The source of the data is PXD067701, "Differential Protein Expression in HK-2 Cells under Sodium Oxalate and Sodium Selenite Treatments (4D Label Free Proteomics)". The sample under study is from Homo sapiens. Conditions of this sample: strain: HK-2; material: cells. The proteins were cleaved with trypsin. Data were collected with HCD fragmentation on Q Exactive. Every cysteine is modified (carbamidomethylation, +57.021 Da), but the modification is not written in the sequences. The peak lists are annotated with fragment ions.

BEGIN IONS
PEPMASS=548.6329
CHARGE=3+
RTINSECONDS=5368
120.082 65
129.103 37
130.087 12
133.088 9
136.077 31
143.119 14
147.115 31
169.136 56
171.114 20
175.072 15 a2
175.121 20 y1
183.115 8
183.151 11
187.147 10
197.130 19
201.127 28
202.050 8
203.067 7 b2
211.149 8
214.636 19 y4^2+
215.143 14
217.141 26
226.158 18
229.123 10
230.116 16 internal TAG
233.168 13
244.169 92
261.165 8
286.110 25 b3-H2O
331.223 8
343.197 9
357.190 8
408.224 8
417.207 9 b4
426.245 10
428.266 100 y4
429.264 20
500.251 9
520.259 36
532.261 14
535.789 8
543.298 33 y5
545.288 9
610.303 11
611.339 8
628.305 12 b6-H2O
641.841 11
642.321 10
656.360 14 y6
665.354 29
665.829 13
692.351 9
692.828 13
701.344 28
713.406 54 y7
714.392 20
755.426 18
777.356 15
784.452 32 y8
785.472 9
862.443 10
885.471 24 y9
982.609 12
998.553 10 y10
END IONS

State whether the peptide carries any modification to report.
None to report.

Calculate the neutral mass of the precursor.
1642.877 Da = 3 × (m/z − 1.00728).

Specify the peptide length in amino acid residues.
The peptide has 16 residues.

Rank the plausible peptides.
#1 DSTLTQITAGLDPVGR, firm

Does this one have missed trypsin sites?
Count: 0.

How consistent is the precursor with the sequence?
Error in ppm: +14.7 (calculated m/z 548.6248).

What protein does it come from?
Guanine nucleotide-binding protein G(I)/G(S)/G(T) subunit beta-2 (GNB2, P62879), residues 27 to 42.